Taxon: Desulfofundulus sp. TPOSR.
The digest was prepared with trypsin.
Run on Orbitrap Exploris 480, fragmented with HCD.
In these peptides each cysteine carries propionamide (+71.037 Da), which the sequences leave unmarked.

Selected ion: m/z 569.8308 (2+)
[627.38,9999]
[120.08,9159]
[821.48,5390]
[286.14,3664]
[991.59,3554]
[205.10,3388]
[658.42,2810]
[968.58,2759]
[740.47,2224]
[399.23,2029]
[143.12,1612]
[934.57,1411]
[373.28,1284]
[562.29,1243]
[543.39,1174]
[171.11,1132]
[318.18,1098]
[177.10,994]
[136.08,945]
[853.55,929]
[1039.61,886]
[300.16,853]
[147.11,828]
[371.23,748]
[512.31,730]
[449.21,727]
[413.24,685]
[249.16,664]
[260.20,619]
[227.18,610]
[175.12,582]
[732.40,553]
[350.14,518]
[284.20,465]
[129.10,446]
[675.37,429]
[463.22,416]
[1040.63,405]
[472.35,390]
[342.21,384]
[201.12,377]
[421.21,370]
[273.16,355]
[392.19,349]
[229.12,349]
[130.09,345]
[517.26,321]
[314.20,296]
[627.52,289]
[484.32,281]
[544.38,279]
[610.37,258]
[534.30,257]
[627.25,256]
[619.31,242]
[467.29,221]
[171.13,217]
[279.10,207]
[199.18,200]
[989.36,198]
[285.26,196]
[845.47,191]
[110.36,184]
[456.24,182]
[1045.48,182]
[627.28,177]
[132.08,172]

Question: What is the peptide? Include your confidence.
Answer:
  FGLYDAVLIK, confident

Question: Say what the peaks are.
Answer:
m/z 120.08: imm(F)
m/z 129.10: y_1-18
m/z 130.09: y_1-17
m/z 136.08: imm(Y)
m/z 143.12: GL-28 internal
m/z 147.11: y_1
m/z 171.11: GL internal
m/z 177.10: a_2
m/z 199.18: LI-28 internal
m/z 205.10: b_2
m/z 227.18: LI internal
m/z 260.20: y_2
m/z 279.10: YD internal
m/z 284.20: AVL internal
m/z 286.14: DAV internal
m/z 318.18: b_3
m/z 350.14: YDA internal
m/z 373.28: y_3
m/z 399.23: DAVL internal
m/z 449.21: GLYD internal
m/z 463.22: LYDA internal
m/z 472.35: y_4
m/z 543.39: y_5
m/z 658.42: y_6
m/z 821.48: y_7
m/z 934.57: y_8
m/z 991.59: y_9

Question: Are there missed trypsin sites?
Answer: None.

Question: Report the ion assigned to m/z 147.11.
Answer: At m/z 147.11 the ion is y_1, which denotes the last residue (K), charge 1+.

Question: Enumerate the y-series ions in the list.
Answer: y1, y2, y3, y4, y5, y6, y7, y8 and y9.

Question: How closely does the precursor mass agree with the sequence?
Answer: The calculated m/z equals 569.8290; accordingly, the error equals +3.2 ppm.